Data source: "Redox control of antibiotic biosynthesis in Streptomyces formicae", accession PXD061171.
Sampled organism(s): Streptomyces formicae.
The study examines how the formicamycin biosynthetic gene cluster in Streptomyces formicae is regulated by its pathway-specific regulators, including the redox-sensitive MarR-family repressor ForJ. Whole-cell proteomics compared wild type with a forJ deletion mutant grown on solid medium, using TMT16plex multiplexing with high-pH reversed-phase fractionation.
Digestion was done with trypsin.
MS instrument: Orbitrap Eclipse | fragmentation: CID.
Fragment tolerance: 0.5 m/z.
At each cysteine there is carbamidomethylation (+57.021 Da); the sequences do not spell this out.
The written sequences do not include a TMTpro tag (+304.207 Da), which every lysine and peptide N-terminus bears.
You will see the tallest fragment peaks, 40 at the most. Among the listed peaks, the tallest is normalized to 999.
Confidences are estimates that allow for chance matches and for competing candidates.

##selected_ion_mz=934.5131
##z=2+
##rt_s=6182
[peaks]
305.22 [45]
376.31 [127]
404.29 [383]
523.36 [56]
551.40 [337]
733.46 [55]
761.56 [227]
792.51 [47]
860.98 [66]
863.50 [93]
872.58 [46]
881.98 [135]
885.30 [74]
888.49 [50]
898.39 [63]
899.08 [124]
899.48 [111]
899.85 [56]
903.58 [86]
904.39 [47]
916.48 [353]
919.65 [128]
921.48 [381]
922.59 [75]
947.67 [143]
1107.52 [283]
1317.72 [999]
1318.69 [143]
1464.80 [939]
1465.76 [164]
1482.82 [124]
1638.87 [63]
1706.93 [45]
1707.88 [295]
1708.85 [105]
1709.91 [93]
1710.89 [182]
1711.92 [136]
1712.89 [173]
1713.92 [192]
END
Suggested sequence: VFPIWPYFQPNR
Certainty: highly likely, 90%
Elemental formula: C87[13C]7H131N19[15N]2O19 | Calculated monoisotopic mass: 1867.0106 Da | Error: +0.6 ppm | Intensity explained: 62% | From protein: Glycosyl hydrolase (KY5_7386, A0A291QLP8) | Organism: Streptomyces formicae | Measured neutral mass: 1867.012 Da | Order not fixed by the main ion series: P3-I4, P6-Q9, P10-R12
Marked peaks:
ion	m/z
y10	1317.72
y11	1464.80
b1	404.29
y7	921.48
b2	551.40
y8	1107.52
b4	761.56
y11 iso1	1465.76
y10 iso1	1318.69
b5	947.67
a5	919.65
a1	376.31
b9	1482.82
y7 iso1	922.59
a2	523.36